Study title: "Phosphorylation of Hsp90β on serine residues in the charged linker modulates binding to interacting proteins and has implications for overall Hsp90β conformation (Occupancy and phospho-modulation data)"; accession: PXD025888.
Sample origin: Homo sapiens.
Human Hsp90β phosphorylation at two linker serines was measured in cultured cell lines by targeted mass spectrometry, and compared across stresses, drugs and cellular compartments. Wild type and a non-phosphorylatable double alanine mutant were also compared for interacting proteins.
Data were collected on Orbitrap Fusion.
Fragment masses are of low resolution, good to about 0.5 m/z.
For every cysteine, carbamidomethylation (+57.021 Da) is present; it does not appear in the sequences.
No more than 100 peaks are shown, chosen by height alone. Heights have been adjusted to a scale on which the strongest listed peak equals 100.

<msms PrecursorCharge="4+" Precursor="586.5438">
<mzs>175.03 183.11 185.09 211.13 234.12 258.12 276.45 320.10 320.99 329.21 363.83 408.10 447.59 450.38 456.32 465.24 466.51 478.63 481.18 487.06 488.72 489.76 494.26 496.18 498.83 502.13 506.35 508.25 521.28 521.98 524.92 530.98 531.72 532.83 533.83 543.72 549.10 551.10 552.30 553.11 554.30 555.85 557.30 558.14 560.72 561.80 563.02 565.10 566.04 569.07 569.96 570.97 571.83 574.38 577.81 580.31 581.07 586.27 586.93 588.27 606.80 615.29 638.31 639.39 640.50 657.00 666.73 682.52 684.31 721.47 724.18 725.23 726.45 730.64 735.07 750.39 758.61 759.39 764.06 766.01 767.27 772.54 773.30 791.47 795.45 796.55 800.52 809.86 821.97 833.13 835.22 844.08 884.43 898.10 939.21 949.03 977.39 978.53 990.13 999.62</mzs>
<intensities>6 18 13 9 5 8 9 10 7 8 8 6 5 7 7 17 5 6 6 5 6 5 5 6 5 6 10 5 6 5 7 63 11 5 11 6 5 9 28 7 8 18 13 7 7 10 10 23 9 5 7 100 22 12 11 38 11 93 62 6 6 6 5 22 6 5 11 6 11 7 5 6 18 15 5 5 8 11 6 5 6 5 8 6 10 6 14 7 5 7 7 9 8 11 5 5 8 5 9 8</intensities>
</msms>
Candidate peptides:
* K[+8.0142]PLTTSGFHHSEEGTSSSGSK[+8.0142]R[+10.0083] (confident)
Mods: a heavy SILAC label on K1, a heavy SILAC label on K21 and a heavy SILAC label on R22 | Mass error: -0.0 ppm | Bond coverage: 11 of 21 | Protein match: Centrosomal protein of 170 kDa (CEP170, Q5SW79) | Protein positions: 561-582 | Measured neutral mass: 2342.146 Da | Residues whose order the peaks leave open: K1-P2, L3-T5, S6-G7, F8-H9, S11-E13, G14-T15, G19-K21
Fragment assignments: 185.09 y1, 234.12 b2, 329.21 b3-H2O, 465.24 y4, 551.10 y15 3+, 552.30 y5, 553.11 y5 iso1, 615.29 y12 2+, 639.39 y6, 640.50 y6 iso1, 684.31 y13 2+, 726.45 y7, 800.52 b15-H2O 2+, 844.08 b16-H2O 2+, 884.43 y9, 898.10 y17 2+, 977.39 b9, 978.53 b9 iso1, 990.13 y19-H2O 2+